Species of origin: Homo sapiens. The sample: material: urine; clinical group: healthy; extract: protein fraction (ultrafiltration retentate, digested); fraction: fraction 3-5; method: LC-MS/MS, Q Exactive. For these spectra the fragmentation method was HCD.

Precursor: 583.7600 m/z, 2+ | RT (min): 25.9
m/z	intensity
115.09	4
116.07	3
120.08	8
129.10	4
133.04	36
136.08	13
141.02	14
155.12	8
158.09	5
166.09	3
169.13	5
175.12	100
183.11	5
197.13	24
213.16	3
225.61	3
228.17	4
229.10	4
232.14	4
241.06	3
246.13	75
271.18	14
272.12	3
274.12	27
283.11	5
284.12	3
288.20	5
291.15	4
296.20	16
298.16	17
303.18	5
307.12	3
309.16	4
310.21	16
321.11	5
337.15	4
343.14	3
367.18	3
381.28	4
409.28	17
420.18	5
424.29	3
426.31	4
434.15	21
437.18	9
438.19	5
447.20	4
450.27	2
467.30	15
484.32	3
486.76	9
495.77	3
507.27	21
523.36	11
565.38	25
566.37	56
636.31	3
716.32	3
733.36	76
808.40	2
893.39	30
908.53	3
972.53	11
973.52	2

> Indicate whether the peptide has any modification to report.
Yes (carbamidomethylation on C1 and carbamidomethylation on C3).

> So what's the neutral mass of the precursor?
Result 1165.505 Da; calc: (m/z − 1.00728) × 2.

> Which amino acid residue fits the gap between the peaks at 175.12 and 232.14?
Taking the difference yields 57.02, in agreement with glycine (G), residue mass 57.02.

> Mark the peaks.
{"y1 +R": 175.12, "y2 +G": 232.14, "y3 +A": 303.18, "y5 +GF": 507.27, "y6 +E": 636.31, "y7 +P": 733.36, "y7++": 367.18, "y8 +C(+57.02)": 893.39, "y8++": 447.20, "b2 +C(+57.02)L": 274.12, "b3 +C(+57.02)": 434.15, "y1-NH3": 158.09, "y8-H2O++": 438.19, "a1": 133.04, "a2": 246.13, "internal PEG": 284.12, "imm(F)": 120.08}

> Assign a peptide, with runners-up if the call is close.
1. C(+57.02)LC(+57.02)PEGFAGR - firm